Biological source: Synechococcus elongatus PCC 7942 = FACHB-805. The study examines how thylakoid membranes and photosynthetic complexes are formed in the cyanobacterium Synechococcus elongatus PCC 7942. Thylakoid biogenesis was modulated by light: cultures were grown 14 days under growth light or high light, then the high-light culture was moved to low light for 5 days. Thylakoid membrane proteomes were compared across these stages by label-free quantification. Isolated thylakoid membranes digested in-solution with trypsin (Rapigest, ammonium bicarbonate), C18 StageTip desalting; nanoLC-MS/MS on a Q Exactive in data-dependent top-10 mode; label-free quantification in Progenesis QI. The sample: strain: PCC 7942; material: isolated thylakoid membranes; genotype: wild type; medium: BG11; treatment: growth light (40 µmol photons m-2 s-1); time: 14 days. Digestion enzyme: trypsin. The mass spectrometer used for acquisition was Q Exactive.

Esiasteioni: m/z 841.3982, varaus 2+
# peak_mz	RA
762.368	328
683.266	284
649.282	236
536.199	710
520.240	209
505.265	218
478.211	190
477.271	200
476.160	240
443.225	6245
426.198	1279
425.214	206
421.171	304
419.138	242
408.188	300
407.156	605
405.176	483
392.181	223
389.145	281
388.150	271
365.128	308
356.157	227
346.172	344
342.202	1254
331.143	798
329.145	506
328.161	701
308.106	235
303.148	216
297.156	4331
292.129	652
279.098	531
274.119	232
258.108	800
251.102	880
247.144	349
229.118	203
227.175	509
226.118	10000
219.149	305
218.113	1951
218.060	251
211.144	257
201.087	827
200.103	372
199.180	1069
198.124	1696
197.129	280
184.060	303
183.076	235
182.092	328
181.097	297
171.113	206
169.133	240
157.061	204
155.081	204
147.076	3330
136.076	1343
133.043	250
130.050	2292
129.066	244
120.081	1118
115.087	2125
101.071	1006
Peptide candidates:
1. LIDYQEFC(+57.02)GIPQAQ [very strong, 99%]
Molecular formula: C75H112N18O24S
Monoisotopic mass: 1680.7818 Da
Precursor mass error: +0.1 ppm
Residues the ladder does not order: Q5-E6, F7-I10
Fragment ions: 147.076 y1 | 218.113 y2 | 346.172 y3 | 443.225 y4 | 227.175 b2 | 342.202 b3 | 505.265 b4 | 762.368 b6 | 129.066 y1-H2O | 130.050 y1-NH3 | 200.103 y2-H2O | 201.087 y2-NH3 | 328.161 y3-H2O | 329.145 y3-NH3 | 425.214 y4-H2O | 426.198 y4-NH3 | 199.180 a2 | 477.271 a4 | 297.156 int(PQA) | 331.143 int(C(+57.02)GI) | 365.128 int(FC(+57.02)G) | 392.181 int(IDY) | 405.176 int(QEF) | 407.156 int(DYQ) | 421.171 int(YQE) | 478.211 int(FC(+57.02)GI) | 520.240 int(IDYQ) | 536.199 int(DYQE) | 101.071 immonium Q | 120.081 immonium F | 133.043 immonium C(cam) | 136.076 immonium Y